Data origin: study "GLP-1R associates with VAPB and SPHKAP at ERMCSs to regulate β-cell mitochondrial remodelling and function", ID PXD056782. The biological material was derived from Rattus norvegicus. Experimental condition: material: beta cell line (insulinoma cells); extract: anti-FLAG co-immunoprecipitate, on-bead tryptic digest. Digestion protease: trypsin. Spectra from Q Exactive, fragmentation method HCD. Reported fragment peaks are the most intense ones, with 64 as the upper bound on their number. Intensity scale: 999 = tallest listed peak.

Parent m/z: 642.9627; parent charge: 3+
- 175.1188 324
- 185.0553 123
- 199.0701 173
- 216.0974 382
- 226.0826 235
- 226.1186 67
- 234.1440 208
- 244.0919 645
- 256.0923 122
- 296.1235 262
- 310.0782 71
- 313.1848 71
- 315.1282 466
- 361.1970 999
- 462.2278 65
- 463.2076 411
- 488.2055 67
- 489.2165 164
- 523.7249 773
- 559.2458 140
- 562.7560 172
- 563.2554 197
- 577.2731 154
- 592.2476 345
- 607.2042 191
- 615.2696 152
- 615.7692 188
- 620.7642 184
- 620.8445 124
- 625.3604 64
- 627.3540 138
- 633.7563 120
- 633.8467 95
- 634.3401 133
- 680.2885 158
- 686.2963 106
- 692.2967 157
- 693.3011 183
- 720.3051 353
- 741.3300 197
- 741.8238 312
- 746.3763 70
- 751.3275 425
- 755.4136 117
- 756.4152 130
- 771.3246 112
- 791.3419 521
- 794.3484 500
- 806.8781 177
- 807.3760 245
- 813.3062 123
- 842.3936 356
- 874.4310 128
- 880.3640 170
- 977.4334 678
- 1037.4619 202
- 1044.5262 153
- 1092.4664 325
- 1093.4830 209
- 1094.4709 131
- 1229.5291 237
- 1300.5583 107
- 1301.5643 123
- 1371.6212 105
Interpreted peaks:
175.1188: y1
216.0974: a2
226.0826: b2-18
244.0919: b2
313.1848: AIQ internal
315.1282: b3
463.2076: y4
592.2476: y5
615.2696: y11^2
615.7692: y11^2 iso1
686.2963: y13^2
720.3051: y6
741.3300: y14-18^2
741.8238: y14-17^2
791.3419: y7
806.8781: y15^2
807.3760: y15^2 iso1
842.3936: y16^2
977.4334: y9
1037.4619: b10
1092.4664: y10
1229.5291: y11
1300.5583: y12
1301.5643: y12 iso1
1371.6212: y13
Assignment: NEAIQAAHDSVAQEGQCR
Estimated probability: 99%
Also possible: n/a
Monoisotopic mass: 1925.8650 Da
Precursor error: +0.7 ppm
Explained intensity: 49%
Bonds covered: 13 of 17
Protein's organism: Rattus norvegicus
Residues the ladder does not order: N1-E2, I4-Q5, G15-C17